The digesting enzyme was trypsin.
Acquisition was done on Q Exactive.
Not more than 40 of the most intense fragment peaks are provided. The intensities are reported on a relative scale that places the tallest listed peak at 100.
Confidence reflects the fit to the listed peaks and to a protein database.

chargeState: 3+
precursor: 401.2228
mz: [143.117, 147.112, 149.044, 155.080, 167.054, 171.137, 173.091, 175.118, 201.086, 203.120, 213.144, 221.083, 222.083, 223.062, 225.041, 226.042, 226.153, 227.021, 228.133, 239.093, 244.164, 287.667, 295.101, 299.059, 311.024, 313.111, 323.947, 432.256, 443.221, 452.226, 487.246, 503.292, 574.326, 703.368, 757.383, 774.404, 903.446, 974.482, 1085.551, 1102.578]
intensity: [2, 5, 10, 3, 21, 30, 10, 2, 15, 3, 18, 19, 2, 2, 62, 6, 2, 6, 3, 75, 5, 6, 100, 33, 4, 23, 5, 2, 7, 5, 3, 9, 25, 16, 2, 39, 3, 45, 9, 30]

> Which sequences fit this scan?
VKAEAEAAREK - 0.99

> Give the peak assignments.
y9+ 974.48, y7+ 774.40, y10+ 1102.58, y5+ 574.33, y6+ 703.37, y4+ 503.29, y10-NH3+ 1085.55, y8-H2O++ 443.22, y5++ 287.67, y1+ 147.11, y8++ 452.23, y8+ 903.45, y7-NH3+ 757.38, y3+ 432.26

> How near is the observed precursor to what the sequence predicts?
Theoretical m/z 401.2227; mass error +0.3 ppm.

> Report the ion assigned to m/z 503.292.
Ion: y4+. m/z: 503.292. Corresponds to the last 4 residues (AREK), charge 1+.

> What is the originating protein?
Plectin (PLEC, Q15149), residues 1658 to 1668.